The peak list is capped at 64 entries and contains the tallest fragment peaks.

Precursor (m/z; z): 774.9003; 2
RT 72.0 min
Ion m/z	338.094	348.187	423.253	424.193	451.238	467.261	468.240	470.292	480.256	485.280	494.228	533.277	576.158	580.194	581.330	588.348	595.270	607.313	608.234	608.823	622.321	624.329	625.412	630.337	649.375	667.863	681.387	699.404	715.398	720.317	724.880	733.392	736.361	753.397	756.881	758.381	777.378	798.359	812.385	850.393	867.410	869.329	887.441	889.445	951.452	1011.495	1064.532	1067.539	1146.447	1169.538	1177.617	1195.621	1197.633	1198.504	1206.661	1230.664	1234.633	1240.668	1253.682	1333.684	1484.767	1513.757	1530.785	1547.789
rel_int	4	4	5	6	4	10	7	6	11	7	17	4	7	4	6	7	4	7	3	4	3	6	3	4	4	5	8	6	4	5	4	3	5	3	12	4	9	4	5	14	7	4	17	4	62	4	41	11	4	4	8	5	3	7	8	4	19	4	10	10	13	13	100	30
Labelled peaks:
- 494.228: y4
- 607.313: y5 +L
- 736.361: y6 +E
- 850.393: y7 +N
- 951.452: y8 +T
- 1064.532: y9 +L
- 1177.617: y10 +L
- 1234.633: y11 +G
- 1333.684: y12 +V
- 485.280: b5
- 699.404: b7 +LT
- 608.823: y11-H2O++
- 467.261: b5-H2O
- 468.240: b5-NH3
- 581.330: b6-NH3
- 681.387: b7-H2O
Best match: QSVGLLTNELAM[Oxidation]EK
Certainty: 0.99
Mods: oxidation on M12; Theoretical neutral mass: 1547.7865 Da; Precursor error: -0.3 ppm; Intensity explained: 36%; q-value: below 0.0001; Source protein: Ankyrin repeat domain-containing protein 35 (ANKRD35, Q8N283); Residues whose order the peaks leave open: Q1-S2, A11-K14

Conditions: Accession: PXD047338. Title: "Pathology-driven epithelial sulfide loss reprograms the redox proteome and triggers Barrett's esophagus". The sample is from Homo sapiens. Sample conditions: material: esophageal biopsy. enzyme=trypsin. The instrument used was timsTOF Pro 2.